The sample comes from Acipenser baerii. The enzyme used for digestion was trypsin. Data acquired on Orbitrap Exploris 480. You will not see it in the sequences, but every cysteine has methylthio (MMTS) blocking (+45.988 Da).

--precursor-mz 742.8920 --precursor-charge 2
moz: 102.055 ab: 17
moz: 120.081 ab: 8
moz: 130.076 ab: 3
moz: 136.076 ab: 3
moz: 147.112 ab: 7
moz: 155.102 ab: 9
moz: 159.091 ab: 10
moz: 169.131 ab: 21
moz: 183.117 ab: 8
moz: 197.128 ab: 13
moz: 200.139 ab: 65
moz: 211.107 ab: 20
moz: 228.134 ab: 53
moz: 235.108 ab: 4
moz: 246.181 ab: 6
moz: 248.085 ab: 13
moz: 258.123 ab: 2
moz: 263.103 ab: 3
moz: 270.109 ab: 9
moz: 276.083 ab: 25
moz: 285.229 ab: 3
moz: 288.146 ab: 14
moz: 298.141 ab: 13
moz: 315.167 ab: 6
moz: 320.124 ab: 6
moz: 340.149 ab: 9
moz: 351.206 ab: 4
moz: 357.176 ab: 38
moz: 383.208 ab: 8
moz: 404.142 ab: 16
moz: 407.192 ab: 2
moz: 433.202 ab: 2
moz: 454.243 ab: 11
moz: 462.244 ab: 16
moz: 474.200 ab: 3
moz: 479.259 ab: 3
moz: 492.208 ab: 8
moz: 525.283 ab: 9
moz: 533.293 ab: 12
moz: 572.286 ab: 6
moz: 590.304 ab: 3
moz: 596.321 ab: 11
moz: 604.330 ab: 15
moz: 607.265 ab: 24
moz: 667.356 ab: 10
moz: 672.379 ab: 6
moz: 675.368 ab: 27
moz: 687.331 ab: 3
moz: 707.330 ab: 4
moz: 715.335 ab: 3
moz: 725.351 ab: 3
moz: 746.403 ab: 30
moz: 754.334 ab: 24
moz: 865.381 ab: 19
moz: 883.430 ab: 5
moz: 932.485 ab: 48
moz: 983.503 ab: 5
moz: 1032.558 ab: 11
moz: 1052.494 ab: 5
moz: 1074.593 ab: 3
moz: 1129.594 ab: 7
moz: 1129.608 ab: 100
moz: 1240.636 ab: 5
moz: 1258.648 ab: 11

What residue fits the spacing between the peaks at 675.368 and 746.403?
Observed 71.035, residue mass 71.037, matched to alanine (A).

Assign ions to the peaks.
{"200.139": "a2", "228.134": "b2", "932.485": "y9", "357.176": "b3", "746.403": "y8", "675.368": "y7", "211.107": "b2-NH3", "102.055": "Imm-E", "604.330": "y6", "533.293": "y5", "454.243": "internal PVWA", "596.321": "internal PVWAAA", "159.091": "Imm-W", "340.149": "b3-NH3", "525.283": "internal PVWAA", "383.208": "internal PVW", "147.112": "y1", "246.181": "y2"}

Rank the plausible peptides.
{"NLEPVWAAAASEVK": "99%"}

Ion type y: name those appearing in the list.
y1, y2, y5, y6, y7, y8 and y9.

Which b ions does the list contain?
b2 and b3.

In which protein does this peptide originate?
Protein disulfide-isomerase A6 (EOD39_13565, A0A662YPL8, Acipenser ruthenus), residues 197 to 210; number of other genes with the same peptide: 1.

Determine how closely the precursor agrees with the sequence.
The calculated m/z is 742.8908, so the error is +1.6 ppm.